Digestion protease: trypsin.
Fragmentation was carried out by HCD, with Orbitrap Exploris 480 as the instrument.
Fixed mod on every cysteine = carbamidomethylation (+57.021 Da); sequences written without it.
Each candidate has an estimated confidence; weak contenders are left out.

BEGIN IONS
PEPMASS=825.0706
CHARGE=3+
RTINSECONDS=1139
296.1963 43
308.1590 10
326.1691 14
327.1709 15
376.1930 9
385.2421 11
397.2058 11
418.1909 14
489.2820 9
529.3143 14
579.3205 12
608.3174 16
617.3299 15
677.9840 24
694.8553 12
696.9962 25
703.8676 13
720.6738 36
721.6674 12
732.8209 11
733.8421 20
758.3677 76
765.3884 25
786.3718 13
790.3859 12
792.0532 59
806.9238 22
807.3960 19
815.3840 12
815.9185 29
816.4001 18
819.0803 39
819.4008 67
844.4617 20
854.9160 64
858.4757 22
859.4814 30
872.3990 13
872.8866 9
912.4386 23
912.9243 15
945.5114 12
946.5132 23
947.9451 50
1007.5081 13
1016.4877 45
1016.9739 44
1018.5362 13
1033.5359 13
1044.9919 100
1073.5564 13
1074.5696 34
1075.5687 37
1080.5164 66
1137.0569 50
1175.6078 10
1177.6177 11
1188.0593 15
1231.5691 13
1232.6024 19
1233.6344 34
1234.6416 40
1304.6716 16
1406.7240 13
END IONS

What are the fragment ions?
1044.9919 (y(18)²⁺) | 758.3677 (y(20)³⁺) | 819.4008 (precursor-NH3³⁺) | 1080.5164 (y(19)²⁺) | 854.9160 (y(14)²⁺) | 792.0532 (y(21)³⁺) | 947.9451 (y(16)²⁺) | 1137.0569 (y(20)²⁺) | 1016.4877 (y(17)²⁺) | 296.1963 (b(3)-H2O) | 819.0803 (precursor-H2O³⁺) | 720.6738 (y(19)³⁺) | 765.3884 (b(8)) | 912.4386 (y(15)²⁺) | 844.4617 (y(7)) | 733.8421 (b(14)²⁺) | 617.3299 (y(5)) | 1007.5081 (y(8)) | 872.3990 (b(16)²⁺) | 579.3205 (b(6)) | 815.3840 (b(15)²⁺) | 790.3859 (y(13)²⁺) | 385.2421 (b(4)) | 489.2820 (y(4)) | 376.1930 (y(3))

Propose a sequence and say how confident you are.
VTLAGHADERGTEEYNLQLSNR
Estimated probability: 0.99